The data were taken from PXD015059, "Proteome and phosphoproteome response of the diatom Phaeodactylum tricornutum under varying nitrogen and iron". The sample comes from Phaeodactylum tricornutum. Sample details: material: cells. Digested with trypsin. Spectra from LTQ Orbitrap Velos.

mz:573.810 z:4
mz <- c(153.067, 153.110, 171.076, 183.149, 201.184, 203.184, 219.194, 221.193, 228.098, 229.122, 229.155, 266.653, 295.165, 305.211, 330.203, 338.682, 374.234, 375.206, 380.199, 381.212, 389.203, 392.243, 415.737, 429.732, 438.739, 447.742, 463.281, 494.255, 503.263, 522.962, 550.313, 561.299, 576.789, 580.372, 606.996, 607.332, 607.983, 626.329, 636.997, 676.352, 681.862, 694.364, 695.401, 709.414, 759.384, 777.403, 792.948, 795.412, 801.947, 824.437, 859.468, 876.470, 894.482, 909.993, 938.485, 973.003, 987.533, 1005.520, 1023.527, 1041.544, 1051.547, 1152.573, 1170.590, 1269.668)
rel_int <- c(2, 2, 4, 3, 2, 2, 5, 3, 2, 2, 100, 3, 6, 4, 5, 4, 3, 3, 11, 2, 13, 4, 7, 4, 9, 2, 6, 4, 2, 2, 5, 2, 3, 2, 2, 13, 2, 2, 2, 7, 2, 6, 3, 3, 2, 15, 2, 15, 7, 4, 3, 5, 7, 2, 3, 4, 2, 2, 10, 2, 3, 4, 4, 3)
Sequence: [+304.2054]-SASGSTVEFK[+304.2054]DTGSTPI [99%]
Modifications: an iTRAQ 8-plex tag on the N-terminus and an iTRAQ 8-plex tag on K10 | Chemical formula: C85[13C]14H162N24[15N]2O35 | Calculated monoisotopic mass: 2291.2106 Da | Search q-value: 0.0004 | Measured neutral mass: 2291.211 Da | Residues whose order the peaks leave open: P16-I17
Marked peaks: {"229.155": "y2", "330.203": "y3", "392.243": "b1", "463.281": "b2", "550.313": "b3", "607.332": "b4", "694.364": "b5", "795.412": "b6", "894.482": "b7", "1023.527": "b8", "1170.590": "b9", "801.947": "b10++", "859.468": "b11++", "909.993": "b12++", "938.485": "b13++", "676.352": "b5-H2O", "777.403": "b6-H2O", "876.470": "b7-H2O", "1005.520": "b8-H2O", "1152.573": "b9-H2O", "792.948": "b10-H2O++", "973.003": "b14-H2O++", "580.372": "internal-FK[+304.2054]", "695.401": "internal-FK[+304.2054]D", "709.414": "internal-EFK[+304.2054]", "305.211": "whole tag"}